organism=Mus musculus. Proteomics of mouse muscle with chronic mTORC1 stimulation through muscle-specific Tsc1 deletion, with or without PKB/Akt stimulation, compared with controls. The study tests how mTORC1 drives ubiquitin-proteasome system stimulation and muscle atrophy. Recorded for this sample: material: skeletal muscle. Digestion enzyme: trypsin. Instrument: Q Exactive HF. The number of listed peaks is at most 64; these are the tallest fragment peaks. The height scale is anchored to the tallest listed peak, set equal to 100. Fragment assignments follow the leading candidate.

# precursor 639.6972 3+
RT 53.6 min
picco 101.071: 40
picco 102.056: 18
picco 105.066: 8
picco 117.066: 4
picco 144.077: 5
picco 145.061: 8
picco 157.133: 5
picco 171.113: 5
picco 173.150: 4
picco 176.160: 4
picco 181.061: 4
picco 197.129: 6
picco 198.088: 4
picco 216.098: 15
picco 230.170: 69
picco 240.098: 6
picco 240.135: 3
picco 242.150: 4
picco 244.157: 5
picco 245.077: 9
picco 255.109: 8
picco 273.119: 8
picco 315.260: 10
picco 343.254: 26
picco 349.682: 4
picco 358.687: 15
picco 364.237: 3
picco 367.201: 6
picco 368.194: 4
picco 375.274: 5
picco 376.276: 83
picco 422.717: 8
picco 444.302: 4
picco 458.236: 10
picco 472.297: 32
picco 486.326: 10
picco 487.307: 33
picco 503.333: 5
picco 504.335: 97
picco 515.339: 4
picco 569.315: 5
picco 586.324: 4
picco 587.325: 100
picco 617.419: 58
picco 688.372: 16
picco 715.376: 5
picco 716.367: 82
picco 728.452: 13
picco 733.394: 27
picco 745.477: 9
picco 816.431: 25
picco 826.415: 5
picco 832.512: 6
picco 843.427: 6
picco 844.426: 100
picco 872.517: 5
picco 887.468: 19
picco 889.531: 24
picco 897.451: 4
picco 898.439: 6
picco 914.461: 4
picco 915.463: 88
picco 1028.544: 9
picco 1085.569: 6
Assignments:
mz,ion
376.276,y1
504.335,y2
617.419,y3
745.477,y4
832.512,y5
889.531,y6
343.254,b1
472.297,b2
587.325,b3
716.367,b4
844.426,b5
915.463,b6
1028.544,b7
1085.569,b8
486.326,y2-H2O
487.307,y2-NH3
244.157,y2-NH3²⁺
728.452,y4-NH3
569.315,b3-H2O
826.415,b5-H2O
897.451,b6-H2O
898.439,b6-NH3
315.260,a1
444.302,a2
688.372,a4
816.431,a5
887.468,a6
117.066,internal GS-CO
145.061,internal GS
171.113,internal LG
198.088,internal SQ-H2O
216.098,internal SQ
242.150,internal QL
245.077,internal ED
255.109,internal GSQ-H2O
273.119,internal GSQ
101.071,imm(Q)
102.056,imm(E)
230.170,whole tag
Ranked matches:
#1 (tmt)-IEDEQALGSQLQK(tmt) 0.99
PTMs: a TMT 6/10/11-plex tag on the N-terminus and a TMT 6/10/11-plex tag on K13
Error: +4.0 ppm
Backbone bonds with an ion: 12 of 12
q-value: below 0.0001
Protein: Myosin-7 (Myh7, Q91Z83)
Neutral mass: 1916.070 Da
Order taken from the database: none